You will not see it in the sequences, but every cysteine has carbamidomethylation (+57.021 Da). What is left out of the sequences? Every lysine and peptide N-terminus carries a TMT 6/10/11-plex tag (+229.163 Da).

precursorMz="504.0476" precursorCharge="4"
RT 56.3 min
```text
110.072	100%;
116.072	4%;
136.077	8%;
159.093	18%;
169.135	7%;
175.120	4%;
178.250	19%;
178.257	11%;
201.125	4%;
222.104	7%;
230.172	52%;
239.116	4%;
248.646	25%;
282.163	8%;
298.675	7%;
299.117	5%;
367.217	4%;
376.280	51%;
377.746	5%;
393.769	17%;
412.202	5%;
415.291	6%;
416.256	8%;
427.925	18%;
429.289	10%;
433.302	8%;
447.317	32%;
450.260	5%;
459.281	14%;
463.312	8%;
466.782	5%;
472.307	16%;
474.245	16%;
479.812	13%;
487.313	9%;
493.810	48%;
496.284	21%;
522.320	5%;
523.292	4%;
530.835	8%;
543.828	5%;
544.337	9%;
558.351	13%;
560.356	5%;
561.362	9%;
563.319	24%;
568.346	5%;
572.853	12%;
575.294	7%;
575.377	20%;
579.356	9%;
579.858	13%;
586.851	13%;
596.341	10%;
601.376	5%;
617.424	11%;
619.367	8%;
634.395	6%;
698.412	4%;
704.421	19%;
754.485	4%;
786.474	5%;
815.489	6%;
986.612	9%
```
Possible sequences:
  KAQAEWHEQAK, 0.99
PTMs: only the fixed ones | Formula: C82[13C]12H148N21[15N]3O24 | Calculated monoisotopic mass: 2012.1412 Da | Bonds covered: 8 of 10 | Protein's organism: Desulfitobacterium hafniense | Precursor neutral mass: 2012.161 Da | Specificity: one end was not made by the enzyme | Residues whose order the peaks leave open: K1-Q3
Annotated peaks: 110.072: imm H, 230.172: tag ion, 376.280: y1, 493.810: b5++, 447.317: y2, 575.377: y3, 704.421: y4, 159.093: imm W, 393.769: b3++, 586.851: b6++, 558.351: y3-NH3, 429.289: b4++, 986.612: b5

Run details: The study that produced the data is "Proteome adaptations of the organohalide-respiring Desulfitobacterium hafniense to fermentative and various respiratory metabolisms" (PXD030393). This one is from Desulfitobacterium hafniense DCB-2. Experimental condition: strain: DCB-2; material: cells; extract: OFF-Gel peptide fraction; fraction: 09. Protein digestion was performed with trypsin. Spectra were recorded on Orbitrap Fusion Lumos using HCD fragmentation.